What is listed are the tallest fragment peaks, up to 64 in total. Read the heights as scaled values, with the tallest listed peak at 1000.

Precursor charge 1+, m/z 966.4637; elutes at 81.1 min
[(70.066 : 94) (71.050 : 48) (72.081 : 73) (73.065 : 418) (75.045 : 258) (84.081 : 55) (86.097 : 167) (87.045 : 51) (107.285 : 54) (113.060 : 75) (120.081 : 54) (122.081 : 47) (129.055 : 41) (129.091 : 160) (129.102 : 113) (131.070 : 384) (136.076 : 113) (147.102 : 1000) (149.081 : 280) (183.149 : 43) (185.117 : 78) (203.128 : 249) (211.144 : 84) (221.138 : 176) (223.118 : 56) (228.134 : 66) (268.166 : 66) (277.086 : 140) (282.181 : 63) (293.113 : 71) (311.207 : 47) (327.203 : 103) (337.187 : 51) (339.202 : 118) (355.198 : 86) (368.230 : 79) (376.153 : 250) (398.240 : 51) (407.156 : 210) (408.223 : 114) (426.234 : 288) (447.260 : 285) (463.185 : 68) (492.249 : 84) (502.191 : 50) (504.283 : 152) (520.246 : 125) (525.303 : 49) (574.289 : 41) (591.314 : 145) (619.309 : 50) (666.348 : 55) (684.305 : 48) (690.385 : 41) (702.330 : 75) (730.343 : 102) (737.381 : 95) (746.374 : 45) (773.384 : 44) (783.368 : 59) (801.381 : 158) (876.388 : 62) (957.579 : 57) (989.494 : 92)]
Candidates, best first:
1) M(ox)EVSGPLAF - 0.99
Mods: oxidation on M1 | Formula: C43H67N9O14S | Mass error: +3.7 ppm | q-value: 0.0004 | Protein match: G-protein coupled receptor 15 (GPR15, P49685) | Protein positions: 284-292 | Residues the ladder does not order: M1-E2, P6-L7
What each peak is:
70.066  P immonium
72.081  V immonium
86.097  L/I immonium
120.081  F immonium
268.166  GPL internal
277.086  b2
282.181  PLA internal
339.202  GPLA internal
355.198  SGPL internal
376.153  b3
447.260  y4
463.185  b4
502.191  b5-H2O
504.283  y5
591.314  y6
666.348  b7-CH4SO
690.385  y7
730.343  b7
737.381  b8-CH4SO
773.384  a8
783.368  b8-H2O
801.381  b8

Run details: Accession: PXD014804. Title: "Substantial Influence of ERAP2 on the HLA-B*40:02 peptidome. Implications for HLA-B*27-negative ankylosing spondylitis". In terms of species, the sample is from Homo sapiens. Peptides analyzed as is, no protease digest. Spectra were recorded on Q Exactive using HCD fragmentation.